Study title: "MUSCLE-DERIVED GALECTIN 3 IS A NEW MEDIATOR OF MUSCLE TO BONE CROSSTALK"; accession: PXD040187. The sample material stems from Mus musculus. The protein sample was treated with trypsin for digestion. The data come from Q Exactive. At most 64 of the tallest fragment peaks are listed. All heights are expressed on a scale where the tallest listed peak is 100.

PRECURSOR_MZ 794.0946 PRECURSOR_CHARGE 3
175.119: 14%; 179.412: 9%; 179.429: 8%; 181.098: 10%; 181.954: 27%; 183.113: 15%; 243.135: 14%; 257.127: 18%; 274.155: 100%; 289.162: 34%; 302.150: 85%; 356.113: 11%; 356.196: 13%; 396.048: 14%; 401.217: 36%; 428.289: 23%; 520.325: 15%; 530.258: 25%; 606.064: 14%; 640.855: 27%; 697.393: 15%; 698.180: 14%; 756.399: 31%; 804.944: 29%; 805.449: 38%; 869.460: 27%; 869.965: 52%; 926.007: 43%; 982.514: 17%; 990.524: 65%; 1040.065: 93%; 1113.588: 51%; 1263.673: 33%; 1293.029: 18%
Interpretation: [+57.0215]-PFVELETNLPASRIPAGLENR - moderate, 70%; or something unlisted - very weak, 30%
Precursor neutral mass: 2379.262 Da
Assigned peaks:
y1	175.119
int(EL)	243.135
a2	274.155
y2	289.162
b2	302.150
b3	401.217
b4	530.258
y12++	640.855
y13++	697.393
y7	756.399
y15++	804.944
y15++ isotope	805.449
y16++	869.460
y16++ isotope	869.965
y17++	926.007
y18++	990.524
y19++	1040.065
y20++	1113.588
y12-NH3	1263.673